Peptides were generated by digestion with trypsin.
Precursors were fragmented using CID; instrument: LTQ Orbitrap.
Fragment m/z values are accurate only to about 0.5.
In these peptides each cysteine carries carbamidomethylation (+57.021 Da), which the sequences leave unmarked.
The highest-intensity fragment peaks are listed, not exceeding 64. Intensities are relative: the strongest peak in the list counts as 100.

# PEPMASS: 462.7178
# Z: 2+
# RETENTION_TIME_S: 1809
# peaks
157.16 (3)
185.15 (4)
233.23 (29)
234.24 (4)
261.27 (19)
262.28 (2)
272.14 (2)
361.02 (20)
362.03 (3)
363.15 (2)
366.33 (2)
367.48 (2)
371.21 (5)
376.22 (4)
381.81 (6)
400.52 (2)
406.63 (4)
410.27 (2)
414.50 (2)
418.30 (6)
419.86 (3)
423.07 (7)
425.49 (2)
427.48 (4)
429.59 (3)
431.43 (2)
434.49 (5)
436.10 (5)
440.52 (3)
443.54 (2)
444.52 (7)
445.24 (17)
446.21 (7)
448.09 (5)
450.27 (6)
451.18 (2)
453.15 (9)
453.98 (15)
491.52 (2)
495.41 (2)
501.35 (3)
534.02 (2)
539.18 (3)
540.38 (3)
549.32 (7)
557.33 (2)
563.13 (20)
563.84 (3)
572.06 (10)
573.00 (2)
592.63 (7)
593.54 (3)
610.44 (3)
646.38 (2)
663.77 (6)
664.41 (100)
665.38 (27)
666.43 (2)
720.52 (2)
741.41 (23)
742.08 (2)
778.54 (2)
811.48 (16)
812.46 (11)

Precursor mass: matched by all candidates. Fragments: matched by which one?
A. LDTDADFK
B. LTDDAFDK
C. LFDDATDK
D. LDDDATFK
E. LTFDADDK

C: LFDDATDK. Series b and y, matched ions: 4 for A, 6 for B, 11 for C, 4 for D and 8 for E.

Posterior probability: 0.99
Labelled peaks: 262.28 -> y2, 549.32 -> y5, 664.41 -> y6, 811.48 -> y7, 261.27 -> b2, 376.22 -> b3, 778.54 -> b7, 233.23 -> a2, 453.98 -> prec-H2O++, 665.38 -> y6 M+1, 812.46 -> y7 M+1